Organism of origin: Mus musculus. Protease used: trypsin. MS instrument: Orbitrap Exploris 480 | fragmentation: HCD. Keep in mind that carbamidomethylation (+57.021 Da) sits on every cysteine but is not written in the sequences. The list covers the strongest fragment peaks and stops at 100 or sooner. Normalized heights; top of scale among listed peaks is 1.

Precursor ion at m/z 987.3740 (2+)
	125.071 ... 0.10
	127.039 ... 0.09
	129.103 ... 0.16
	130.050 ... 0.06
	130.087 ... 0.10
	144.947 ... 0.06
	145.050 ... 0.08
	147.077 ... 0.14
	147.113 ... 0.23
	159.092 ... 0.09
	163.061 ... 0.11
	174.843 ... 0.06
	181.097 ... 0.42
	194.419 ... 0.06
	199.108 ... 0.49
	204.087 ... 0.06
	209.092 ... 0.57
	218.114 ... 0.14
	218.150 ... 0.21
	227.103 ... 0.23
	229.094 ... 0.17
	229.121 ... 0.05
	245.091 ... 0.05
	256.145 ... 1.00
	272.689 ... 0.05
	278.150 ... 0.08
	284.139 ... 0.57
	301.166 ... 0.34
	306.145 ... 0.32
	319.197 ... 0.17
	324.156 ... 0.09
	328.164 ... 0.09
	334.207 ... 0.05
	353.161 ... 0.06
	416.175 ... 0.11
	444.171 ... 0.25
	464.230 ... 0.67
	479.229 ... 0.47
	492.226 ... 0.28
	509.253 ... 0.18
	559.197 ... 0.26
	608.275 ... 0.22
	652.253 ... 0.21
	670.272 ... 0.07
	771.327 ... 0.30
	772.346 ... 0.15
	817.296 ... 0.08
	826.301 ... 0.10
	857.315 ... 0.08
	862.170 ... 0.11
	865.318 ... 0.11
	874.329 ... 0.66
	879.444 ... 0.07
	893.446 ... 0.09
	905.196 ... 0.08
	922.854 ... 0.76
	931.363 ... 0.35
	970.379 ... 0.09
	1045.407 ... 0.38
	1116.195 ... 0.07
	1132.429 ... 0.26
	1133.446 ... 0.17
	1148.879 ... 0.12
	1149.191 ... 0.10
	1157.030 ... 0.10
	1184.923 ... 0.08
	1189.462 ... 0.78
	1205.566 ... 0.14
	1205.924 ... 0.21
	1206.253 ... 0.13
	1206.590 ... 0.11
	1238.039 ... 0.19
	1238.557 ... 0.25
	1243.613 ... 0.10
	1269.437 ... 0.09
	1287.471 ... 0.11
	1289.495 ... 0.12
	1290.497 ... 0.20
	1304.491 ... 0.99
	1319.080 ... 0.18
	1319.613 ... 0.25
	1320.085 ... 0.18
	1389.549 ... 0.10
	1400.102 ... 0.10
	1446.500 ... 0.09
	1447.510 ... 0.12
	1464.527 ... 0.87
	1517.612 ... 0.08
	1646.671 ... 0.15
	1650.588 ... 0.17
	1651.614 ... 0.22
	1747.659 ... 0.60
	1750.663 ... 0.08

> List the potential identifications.
EPPWCDGSNCYECTAK
Probability: 0.99

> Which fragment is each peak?
y1-H2O	129.103
y1-NH3	130.087
y1	147.113
imm(W)	159.092
a2	199.108
b2-H2O	209.092
y2	218.150
b2	227.103
int PW-CO	256.145
int PW	284.139
b3-H2O	306.145
y3	319.197
b3	324.156
int PWC	444.171
y4	479.229
b4-H2O	492.226
int PWCD	559.197
y5	608.275
b5-H2O	652.253
b5	670.272
y6	771.327
y13-NH3++	817.296
y14-H2O++	865.318
y14++	874.329
y15++	922.854
y7	931.363
y8	1045.407
y9	1132.429
y10	1189.462
y11-NH3	1287.471
y11	1304.491
y12-H2O	1446.500
y12-NH3	1447.510
y12	1464.527
y13	1650.588
y14	1747.659

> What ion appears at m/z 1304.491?
Identity of m/z 1304.491: y11 - the last 11 residues (DGSNCYECTAK), charge 1+.

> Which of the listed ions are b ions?
b2, b3 and b5.